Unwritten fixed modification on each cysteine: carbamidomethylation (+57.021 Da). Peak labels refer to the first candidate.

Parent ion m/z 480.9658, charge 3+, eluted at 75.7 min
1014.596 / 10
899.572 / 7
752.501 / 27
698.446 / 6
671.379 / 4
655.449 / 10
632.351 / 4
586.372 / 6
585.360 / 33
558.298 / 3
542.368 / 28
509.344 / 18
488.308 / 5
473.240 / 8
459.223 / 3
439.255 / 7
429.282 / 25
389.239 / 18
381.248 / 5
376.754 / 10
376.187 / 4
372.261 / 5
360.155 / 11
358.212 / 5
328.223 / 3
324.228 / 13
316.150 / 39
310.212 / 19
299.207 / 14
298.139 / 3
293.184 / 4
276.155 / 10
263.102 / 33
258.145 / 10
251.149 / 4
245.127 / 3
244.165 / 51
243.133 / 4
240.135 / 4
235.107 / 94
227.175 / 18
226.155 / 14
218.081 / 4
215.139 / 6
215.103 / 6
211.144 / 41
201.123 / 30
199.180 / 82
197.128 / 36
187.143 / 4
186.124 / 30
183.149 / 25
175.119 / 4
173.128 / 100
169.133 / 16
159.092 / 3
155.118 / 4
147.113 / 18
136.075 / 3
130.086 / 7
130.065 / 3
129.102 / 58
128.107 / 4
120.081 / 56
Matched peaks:
120.081  immonium F
129.102  y1-H2O
130.086  y1-NH3
147.113  y1
199.180  a2
226.155  y2-H2O
227.175  b2
244.165  y2
298.139  int. TVD-H2O
299.207  int. IGK
310.212  b3-H2O
316.150  int. TVD
324.228  int. PLI
328.223  b3
358.212  int. FPL
360.155  int. DFP
372.261  y3
376.754  y7++
381.248  int. PLIG
429.282  y4
459.223  int. VDFP
473.240  int. DFPL
509.344  int. PLIGK
542.368  y5
655.449  y6
671.379  b6-H2O
752.501  y7
899.572  y8
1014.596  y9
Peptide matches:
  LITVDFPLIGKPK, very high
Calculated monoisotopic mass: 1439.8752 Da | Intensity explained: 50% | Backbone bonds with an ion: 11 of 12 | Protein match: FAD:protein FMN transferase (TDE_2614, Q73JG1) | Residues: 325-337 | Precursor neutral mass: 1439.876 Da | Residues whose order the peaks leave open: none

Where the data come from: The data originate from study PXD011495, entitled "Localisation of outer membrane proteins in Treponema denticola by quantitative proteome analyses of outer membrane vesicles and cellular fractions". Sample source (organism): Treponema denticola ATCC 35405. SDS-PAGE for 6 min, in-gel trypsin digestion, Orbitrap (Q Exactive) LC-MS/MS, label-free quantification with MaxQuant. Recorded for this sample: strain: ATCC 35405. Proteins were digested with trypsin. Spectrometer: Q Exactive.